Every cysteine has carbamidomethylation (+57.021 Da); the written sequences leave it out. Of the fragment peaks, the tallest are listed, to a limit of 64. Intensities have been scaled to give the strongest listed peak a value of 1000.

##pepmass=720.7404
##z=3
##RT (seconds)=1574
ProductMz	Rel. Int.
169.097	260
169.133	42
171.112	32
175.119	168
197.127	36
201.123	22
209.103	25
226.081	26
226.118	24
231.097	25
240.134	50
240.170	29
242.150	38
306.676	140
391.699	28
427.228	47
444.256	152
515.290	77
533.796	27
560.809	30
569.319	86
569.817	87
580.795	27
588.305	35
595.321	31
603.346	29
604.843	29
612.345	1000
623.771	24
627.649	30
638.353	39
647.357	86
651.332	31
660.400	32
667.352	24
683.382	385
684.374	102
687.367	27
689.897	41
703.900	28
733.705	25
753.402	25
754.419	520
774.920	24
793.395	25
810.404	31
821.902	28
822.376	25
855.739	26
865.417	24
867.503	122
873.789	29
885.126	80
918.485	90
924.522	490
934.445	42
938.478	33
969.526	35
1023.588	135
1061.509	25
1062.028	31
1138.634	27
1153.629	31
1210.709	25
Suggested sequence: APVKKINQEEVGLAAPAPTAR
Probability correct: 0.99
Error: -3.2 ppm
Bond coverage: 10 of 20
Protein: Myeloid cell nuclear differentiation antigen (MNDA, P41218)
Taxon: Homo sapiens
Neutral mass: 2159.199 Da
Residues whose order the peaks leave open: A1-P2, V3-E10, P18-A20
Peaks accounted for: y6 = 612.35 | y8 = 754.42 | y10 = 924.52 | y7 = 683.38 | b2 = 169.10 | y1 = 175.12 | y4 = 444.26 | y6(2+) = 306.68 | y11 = 1023.59 | y9 = 867.50 | b10(2+) 13C = 569.82 | b12(2+) = 647.36 | b10(2+) = 569.32 | y5 = 515.29 | internal AAP = 240.13 | y4-NH3 = 427.23 | internal PV-CO = 169.13 | b12-H2O(2+) = 638.35 | internal GLA = 242.15 | internal PV = 197.13 | internal GL = 171.11 | y6-NH3 = 595.32 | a3 = 240.17 | b13(2+) = 703.90

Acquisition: The sample was obtained from Homo sapiens. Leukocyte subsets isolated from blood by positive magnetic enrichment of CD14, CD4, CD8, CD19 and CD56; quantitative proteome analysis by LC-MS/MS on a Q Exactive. Sample details: clinical group: rheumatoid arthritis; material: CD14+ monocytes; method: LC-MS/MS Q Exactive. Peptides were generated by digestion with trypsin. The data were collected using HCD fragmentation.